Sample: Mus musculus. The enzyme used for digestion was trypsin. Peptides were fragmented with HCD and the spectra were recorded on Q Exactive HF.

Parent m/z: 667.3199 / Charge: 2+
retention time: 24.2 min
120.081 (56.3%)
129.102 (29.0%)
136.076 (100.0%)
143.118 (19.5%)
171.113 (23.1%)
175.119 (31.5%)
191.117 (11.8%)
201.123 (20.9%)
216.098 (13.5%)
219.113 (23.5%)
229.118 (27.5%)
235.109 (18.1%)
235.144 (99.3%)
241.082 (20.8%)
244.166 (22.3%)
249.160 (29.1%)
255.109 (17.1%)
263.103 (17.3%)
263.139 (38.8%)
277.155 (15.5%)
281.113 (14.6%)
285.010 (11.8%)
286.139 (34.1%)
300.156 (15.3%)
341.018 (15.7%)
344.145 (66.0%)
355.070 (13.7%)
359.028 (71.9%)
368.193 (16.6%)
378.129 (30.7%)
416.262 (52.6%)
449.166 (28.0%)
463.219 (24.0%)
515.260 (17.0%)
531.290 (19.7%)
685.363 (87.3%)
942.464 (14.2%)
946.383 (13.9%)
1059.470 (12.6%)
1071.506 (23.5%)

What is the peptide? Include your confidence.
YVEEQPGN[Deamidated]LQR, 0.98

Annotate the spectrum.
136.08: imm(Y) | 175.12: y1 | 201.12: VE-CO internal | 229.12: VE internal | 235.14: a2 | 263.14: b2 | 286.14: GN[Deamidated]L internal | 416.26: y3 | 463.22: y8-NH3(2+) | 531.29: y4 | 685.36: y6 | 942.46: y8 | 1071.51: y9

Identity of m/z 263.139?
m/z: 263.139 | Ion: b2 | Description: the first 2 residues (YV), charge 1+

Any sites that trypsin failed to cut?
No, none.